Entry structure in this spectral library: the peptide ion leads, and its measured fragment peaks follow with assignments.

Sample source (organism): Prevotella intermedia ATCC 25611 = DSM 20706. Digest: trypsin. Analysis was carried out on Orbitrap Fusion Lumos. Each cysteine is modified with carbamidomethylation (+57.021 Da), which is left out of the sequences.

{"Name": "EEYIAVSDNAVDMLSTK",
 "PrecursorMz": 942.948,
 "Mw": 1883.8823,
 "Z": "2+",
 "mz": [136.075, 178.247, 185.128, 231.097, 241.081, 248.161, 249.159, 259.092, 277.155, 293.113, 330.129, 335.192, 348.191, 376.150, 388.146, 404.145, 422.155, 448.276, 459.224, 487.214, 489.234, 493.192, 507.243, 517.229, 535.239, 558.251, 579.316, 588.265, 606.277, 694.343, 733.281, 793.411, 846.366, 864.447, 978.493, 1093.516, 1180.548, 1279.616, 1350.653, 1463.740],
 "intensity": [52, 10, 6, 17, 13, 5, 20, 79, 12, 7, 7, 31, 13, 9, 8, 35, 61, 17, 7, 11, 18, 8, 10, 18, 16, 6, 27, 10, 12, 27, 6, 20, 6, 8, 17, 21, 100, 56, 63, 15],
 "ann": ["imm(Y)", "", "int(IA)", "a2+", "b2-H2O+", "y2+", "int(YI-CO)", "b2+", "int(YI)", "int(EY)", "", "y3+", "int(YIA)", "", "int(SDNA)", "b3-H2O+", "b3+", "y4+", "int(VDML)", "", "", "", "a4+", "b4-H2O+", "b4+", "", "y5+", "b5-H2O+", "b5+", "y6+", "", "y7+", "", "y8+", "y9+", "y10+", "y11+", "y12+", "y13+", "y14+"]}
Assignment confidence: very high

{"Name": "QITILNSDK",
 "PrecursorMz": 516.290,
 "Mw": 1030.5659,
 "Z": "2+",
 "mz": [84.080, 86.096, 101.071, 129.066, 129.102, 130.086, 136.076, 147.113, 169.133, 175.118, 187.144, 196.144, 197.128, 214.155, 215.139, 224.139, 225.123, 228.134, 242.150, 262.140, 325.187, 326.171, 349.172, 393.250, 411.260, 421.244, 430.193, 438.270, 439.255, 446.188, 463.214, 498.280, 507.285, 551.354, 559.273, 576.298, 689.382, 790.429, 867.457, 903.513],
 "intensity": [6, 42, 6, 9, 24, 8, 7, 17, 7, 4, 31, 39, 40, 55, 12, 17, 6, 4, 11, 8, 9, 18, 21, 11, 8, 8, 4, 7, 5, 8, 39, 11, 81, 6, 5, 100, 31, 93, 8, 5],
 "ann": ["imm(K-NH3)", "imm(L/I)", "a1+", "", "y1-H2O+", "y1-NH3+", "", "y1+", "", "", "int(IT-CO)", "", "int(IT-H2O)", "a2+", "int(IT)", "b2-H2O+", "b2-NH3+", "int(LN)", "b2+", "y2+", "b3-H2O+", "b3-NH3+", "y3+", "", "", "", "int(LNSD)", "b4-H2O+", "b4-NH3+", "y4-NH3+", "y4+", "", "parent-H2O++", "b5-H2O+", "y5-NH3+", "y5+", "y6+", "y7+", "b8-H2O+", "y8+"]}
Assignment confidence: very high

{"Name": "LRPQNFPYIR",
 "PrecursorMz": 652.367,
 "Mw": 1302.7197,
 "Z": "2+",
 "mz": [120.080, 129.102, 136.075, 147.112, 169.133, 173.128, 175.118, 197.128, 199.107, 201.123, 226.118, 227.102, 253.166, 270.192, 272.172, 326.171, 340.186, 487.298, 517.774, 587.812, 602.299, 634.367, 643.855, 749.392, 756.411, 761.362, 762.364, 763.364, 809.429, 863.411, 864.412, 950.517, 976.492, 977.495, 1016.531, 1034.542, 1064.535, 1101.622, 1106.542, 1203.594],
 "intensity": [30, 50, 32, 14, 22, 64, 68, 25, 15, 15, 17, 53, 75, 47, 19, 30, 25, 19, 41, 14, 45, 31, 14, 30, 17, 26, 55, 73, 18, 30, 50, 14, 16, 40, 22, 100, 19, 24, 43, 15],
 "ann": ["imm(F)", "", "imm(Y)", "", "", "", "y1+", "", "", "", "", "", "b2-NH3+", "b2+", "", "", "", "", "y8++", "", "", "", "parent-NH3++", "", "b6+", "", "", "", "y6+", "", "", "", "", "", "b8+", "y8+", "", "", "", ""]}
Assignment confidence: very high

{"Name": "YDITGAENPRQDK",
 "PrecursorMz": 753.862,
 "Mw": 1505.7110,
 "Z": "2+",
 "mz": [129.102, 130.086, 136.075, 147.113, 167.092, 178.061, 178.245, 195.087, 251.103, 279.097, 310.176, 340.141, 358.150, 372.188, 379.198, 392.180, 397.207, 507.753, 558.275, 607.345, 614.819, 643.353, 727.820, 736.335, 736.831, 745.339, 758.399, 839.922, 855.340, 865.321, 865.443, 883.334, 886.435, 900.357, 901.349, 957.475, 1014.495, 1115.542, 1228.625, 1312.616],
 "intensity": [45, 16, 47, 28, 19, 13, 14, 100, 10, 45, 37, 10, 21, 13, 12, 16, 50, 14, 37, 33, 21, 32, 12, 20, 28, 83, 14, 10, 15, 13, 11, 57, 17, 16, 16, 22, 91, 77, 15, 23],
 "ann": ["y1-H2O+", "y1-NH3+", "imm(Y)", "y1+", "", "", "", "", "a2+", "b2+", "", "", "", "y3-H2O+", "y6++", "b3+", "", "y9++", "y10++", "", "y11++", "y5+", "", "", "", "", "", "", "", "", "", "", "y7+", "", "", "y8+", "y9+", "y10+", "y11+", ""]}
Assignment confidence: very high

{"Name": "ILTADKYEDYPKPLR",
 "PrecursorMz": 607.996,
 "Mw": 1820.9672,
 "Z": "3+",
 "mz": [129.102, 131.118, 136.076, 147.113, 175.119, 199.180, 225.123, 227.176, 242.150, 305.706, 385.256, 387.237, 466.266, 467.269, 499.274, 532.607, 541.762, 555.307, 570.302, 590.804, 610.404, 654.851, 696.339, 712.365, 747.883, 773.466, 798.406, 823.348, 824.400, 825.399, 854.948, 888.494, 970.461, 971.465, 972.468, 1017.535, 1049.514, 1083.498, 1100.521, 1180.598],
 "intensity": [16, 16, 14, 8, 6, 35, 10, 15, 28, 7, 16, 12, 7, 8, 13, 18, 18, 7, 11, 6, 26, 14, 11, 14, 18, 17, 54, 6, 6, 12, 15, 9, 7, 38, 100, 14, 7, 17, 7, 20],
 "ann": ["", "", "imm(Y)", "", "y1+", "a2+", "", "b2+", "", "y5++", "y3+", "y6++", "", "", "", "y13+++", "", "", "y14+++", "y9++", "y5+", "y10++", "", "y11++", "y12++", "y6+", "y13++", "", "", "", "y14++", "y7+", "", "", "", "y8+", "b9+", "", "", "y9+"]}
Assignment confidence: very high